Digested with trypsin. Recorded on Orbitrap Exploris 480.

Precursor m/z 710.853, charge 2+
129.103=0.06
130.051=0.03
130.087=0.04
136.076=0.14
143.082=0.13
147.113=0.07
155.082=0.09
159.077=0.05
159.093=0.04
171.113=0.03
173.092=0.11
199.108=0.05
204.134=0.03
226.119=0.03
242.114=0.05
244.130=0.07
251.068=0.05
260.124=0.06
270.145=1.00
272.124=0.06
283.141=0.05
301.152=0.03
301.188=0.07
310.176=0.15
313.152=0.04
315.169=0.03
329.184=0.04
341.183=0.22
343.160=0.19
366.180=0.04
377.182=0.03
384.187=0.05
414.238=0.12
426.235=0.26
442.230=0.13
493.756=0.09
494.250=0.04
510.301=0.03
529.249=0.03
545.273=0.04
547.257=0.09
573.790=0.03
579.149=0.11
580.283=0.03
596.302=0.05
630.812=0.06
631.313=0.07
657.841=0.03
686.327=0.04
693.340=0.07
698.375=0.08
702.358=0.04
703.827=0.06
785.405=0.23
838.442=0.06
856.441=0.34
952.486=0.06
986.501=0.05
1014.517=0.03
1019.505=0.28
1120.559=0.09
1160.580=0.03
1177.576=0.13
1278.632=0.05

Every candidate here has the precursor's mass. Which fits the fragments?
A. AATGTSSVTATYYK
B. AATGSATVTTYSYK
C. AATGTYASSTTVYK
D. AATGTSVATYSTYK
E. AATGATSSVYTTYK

C fits best.

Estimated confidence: 99%
Explained peaks: y1-H2O+ 129.103, y1-NH3+ 130.087, Y immonium 136.076, b2+ 143.082, y1+ 147.113, b3-H2O+ 226.119, internal-TGT-H2O 242.114, b3+ 244.130, internal-TGT 260.124, b4-H2O+ 283.141, b4+ 301.152, y2+ 310.176, b5-H2O+ 384.187, y4+ 510.301, b6-H2O+ 547.257, y11-H2O++ 580.283, y12-H2O++ 630.812, y12-NH3++ 631.313, y6+ 698.375, y7+ 785.405, y8-H2O+ 838.442, y8+ 856.441, y9+ 1019.505, y10+ 1120.559, y11+ 1177.576, y12+ 1278.632